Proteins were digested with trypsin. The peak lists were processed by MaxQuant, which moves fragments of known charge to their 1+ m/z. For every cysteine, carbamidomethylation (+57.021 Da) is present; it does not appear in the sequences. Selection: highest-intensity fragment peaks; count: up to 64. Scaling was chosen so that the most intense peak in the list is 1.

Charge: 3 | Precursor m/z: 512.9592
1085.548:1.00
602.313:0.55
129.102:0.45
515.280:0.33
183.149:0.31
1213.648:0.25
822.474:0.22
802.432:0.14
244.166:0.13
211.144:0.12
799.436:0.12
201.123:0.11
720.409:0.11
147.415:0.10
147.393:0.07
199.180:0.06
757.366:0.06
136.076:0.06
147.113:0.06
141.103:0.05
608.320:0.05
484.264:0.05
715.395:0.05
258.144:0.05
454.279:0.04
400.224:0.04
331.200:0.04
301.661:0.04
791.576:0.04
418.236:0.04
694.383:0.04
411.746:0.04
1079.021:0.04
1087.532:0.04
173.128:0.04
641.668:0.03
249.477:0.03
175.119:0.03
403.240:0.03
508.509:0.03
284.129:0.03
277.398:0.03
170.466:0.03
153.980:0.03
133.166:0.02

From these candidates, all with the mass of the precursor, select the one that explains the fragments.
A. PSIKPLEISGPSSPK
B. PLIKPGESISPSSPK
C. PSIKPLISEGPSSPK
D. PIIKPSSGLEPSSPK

Option B: PLIKPGESISPSSPK. Matched ions (b and y): 7 for A, 16 for B, 7 for C and 10 for D.

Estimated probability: 0.99
Ions assigned:
ion	m/z
y1 +K	147.113
y2 +P	244.166
y3 +S	331.200
y4 +S	418.236
y5 +P	515.280
y5²⁺	258.144
y6 +S	602.313
y6²⁺	301.661
y7 +I	715.395
y8 +S	802.432
y11 +PGE	1085.548
y12 +K	1213.648
y14²⁺ +LI	720.409
b2 +PL	211.144
b8	822.474
b8²⁺	411.746
y1-H2O	129.102
y4-H2O	400.224
a2	183.149
internal SI-CO	173.128
internal SI	201.123